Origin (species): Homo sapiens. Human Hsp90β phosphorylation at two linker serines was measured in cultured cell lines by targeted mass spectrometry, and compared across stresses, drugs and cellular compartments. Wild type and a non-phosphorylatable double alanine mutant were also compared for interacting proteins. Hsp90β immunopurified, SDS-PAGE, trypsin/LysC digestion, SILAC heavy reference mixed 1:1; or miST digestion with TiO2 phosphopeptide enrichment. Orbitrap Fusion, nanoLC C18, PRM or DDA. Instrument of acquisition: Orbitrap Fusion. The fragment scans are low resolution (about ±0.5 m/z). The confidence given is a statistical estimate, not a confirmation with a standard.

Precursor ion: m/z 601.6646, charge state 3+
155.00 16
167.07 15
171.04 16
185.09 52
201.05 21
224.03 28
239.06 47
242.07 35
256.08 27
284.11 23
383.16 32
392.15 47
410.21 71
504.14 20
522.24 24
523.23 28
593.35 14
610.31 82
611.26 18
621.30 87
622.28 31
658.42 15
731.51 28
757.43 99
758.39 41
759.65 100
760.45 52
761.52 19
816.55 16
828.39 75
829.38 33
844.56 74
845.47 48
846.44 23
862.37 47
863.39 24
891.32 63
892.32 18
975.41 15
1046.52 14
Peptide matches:
- THPSVVPGSIAFSLPQR(+10): 99%
Molecular formula: C75[13C]6H129N19[15N]4O23 | Theoretical neutral mass: 1801.9714 Da | Precursor error: +0.3 ppm | Intensity explained: 57% | Taxon: Homo sapiens | Precursor neutral mass: 1801.972 Da | Order taken from the database: T1-H2, P3-V5, P7-S9, P15-Q16
Ion assignments: y1-H2O 167.07, y1 185.09, b2 239.06, y3-H2O 392.15, y3 410.21, b5-H2O 504.14, b5 522.24, y4 523.23, y5-NH3 or a6 593.35, y5 610.31, y5 M+1 611.26, b6 621.30, b6 M+1 622.28, y6 757.43, y6 M+1 758.39, y7 828.39, y7 M+1 829.38, b9 862.37, b9 M+1 863.39, b10 975.41, b11 1046.52